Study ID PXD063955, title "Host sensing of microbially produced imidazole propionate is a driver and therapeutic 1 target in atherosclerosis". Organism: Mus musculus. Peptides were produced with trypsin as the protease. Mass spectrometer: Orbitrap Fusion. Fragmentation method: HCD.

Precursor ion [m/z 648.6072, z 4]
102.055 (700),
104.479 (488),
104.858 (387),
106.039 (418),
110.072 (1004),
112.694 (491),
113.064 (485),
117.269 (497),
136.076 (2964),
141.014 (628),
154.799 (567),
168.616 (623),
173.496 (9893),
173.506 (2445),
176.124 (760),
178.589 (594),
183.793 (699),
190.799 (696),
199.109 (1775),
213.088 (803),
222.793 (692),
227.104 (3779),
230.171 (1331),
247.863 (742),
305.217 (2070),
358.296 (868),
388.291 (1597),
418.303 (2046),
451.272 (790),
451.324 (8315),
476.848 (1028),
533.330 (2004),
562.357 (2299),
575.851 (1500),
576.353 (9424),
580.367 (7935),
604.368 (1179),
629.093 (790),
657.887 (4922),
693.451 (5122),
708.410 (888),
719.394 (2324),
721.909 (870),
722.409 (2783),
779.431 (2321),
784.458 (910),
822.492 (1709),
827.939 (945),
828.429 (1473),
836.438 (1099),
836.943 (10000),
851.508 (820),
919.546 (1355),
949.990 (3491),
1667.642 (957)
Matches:
#1 (tmtpro)-LDADK(tmtpro)YENDPELEK(tmtpro): very strong, 99%
Matched intensity: 70%
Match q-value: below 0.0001
Protein match: Acireductone dioxygenase (Adi1, Q99JT9)
Position in protein: 41-54
Precursor neutral mass: 2590.400 Da
Residues the ladder does not order: none
Fragment matches:
102.055 (700) = E immonium,
104.479 (488) = none,
104.858 (387) = none,
106.039 (418) = none,
110.072 (1004) = none,
112.694 (491) = none,
113.064 (485) = none,
117.269 (497) = none,
136.076 (2964) = Y immonium,
141.014 (628) = none,
154.799 (567) = none,
168.616 (623) = none,
173.496 (9893) = none,
173.506 (2445) = none,
176.124 (760) = none,
178.589 (594) = none,
183.793 (699) = none,
190.799 (696) = none,
199.109 (1775) = internal-PE-CO,
213.088 (803) = internal-DP,
222.793 (692) = none,
227.104 (3779) = internal-PE,
230.171 (1331) = none,
247.863 (742) = none,
305.217 (2070) = whole tag,
358.296 (868) = none,
388.291 (1597) = none,
418.303 (2046) = b1,
451.272 (790) = y5-H2O^2,
451.324 (8315) = y1,
476.848 (1028) = none,
533.330 (2004) = b2,
562.357 (2299) = y2-H2O,
575.851 (1500) = none,
576.353 (9424) = b5^2,
580.367 (7935) = y2,
604.368 (1179) = b3,
629.093 (790) = none,
657.887 (4922) = b6^2,
693.451 (5122) = y3,
708.410 (888) = none,
719.394 (2324) = b4,
721.909 (870) = none,
722.409 (2783) = b7^2,
779.431 (2321) = b8^2,
784.458 (910) = none,
822.492 (1709) = y4,
827.939 (945) = b9-H2O^2,
828.429 (1473) = b9-NH3^2,
836.438 (1099) = none,
836.943 (10000) = b9^2,
851.508 (820) = none,
919.546 (1355) = y5,
949.990 (3491) = b11^2,
1667.642 (957) = none